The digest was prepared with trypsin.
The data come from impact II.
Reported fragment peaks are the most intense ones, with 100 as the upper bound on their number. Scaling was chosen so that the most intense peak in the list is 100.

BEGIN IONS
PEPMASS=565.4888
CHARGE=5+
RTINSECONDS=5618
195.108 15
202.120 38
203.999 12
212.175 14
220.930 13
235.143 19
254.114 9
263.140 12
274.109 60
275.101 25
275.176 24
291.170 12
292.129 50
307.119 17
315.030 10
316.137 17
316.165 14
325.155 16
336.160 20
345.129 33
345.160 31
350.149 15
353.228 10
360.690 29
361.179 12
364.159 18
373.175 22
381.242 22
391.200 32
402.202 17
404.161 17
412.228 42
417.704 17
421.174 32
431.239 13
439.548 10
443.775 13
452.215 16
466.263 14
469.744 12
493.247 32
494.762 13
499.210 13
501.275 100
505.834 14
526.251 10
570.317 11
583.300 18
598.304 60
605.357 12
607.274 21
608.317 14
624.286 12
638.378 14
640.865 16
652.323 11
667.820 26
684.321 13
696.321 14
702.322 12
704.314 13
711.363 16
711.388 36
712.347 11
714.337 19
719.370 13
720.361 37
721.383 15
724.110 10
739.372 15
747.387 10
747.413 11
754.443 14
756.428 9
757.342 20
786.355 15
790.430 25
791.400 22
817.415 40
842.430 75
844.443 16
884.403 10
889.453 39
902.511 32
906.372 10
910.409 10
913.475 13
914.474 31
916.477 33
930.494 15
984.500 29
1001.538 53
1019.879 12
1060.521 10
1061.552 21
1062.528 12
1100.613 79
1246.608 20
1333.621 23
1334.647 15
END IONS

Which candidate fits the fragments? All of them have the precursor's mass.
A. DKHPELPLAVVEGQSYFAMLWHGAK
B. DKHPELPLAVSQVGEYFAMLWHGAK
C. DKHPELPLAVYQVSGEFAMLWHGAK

Candidate C.

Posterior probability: 0.99
Fragment matches:
275.176	y3
316.165	int AML
350.149	int FAM
360.690	b6^2
364.159	b3-17
412.228	y4
501.275	b9^2
598.304	y5
607.274	b5
711.388	y6
720.361	b6
817.415	b7
842.430	y7
913.475	y8
930.494	b8
984.500	b9-17
1001.538	b9
1060.521	y9
1100.613	b10
1246.608	y11
1333.621	y12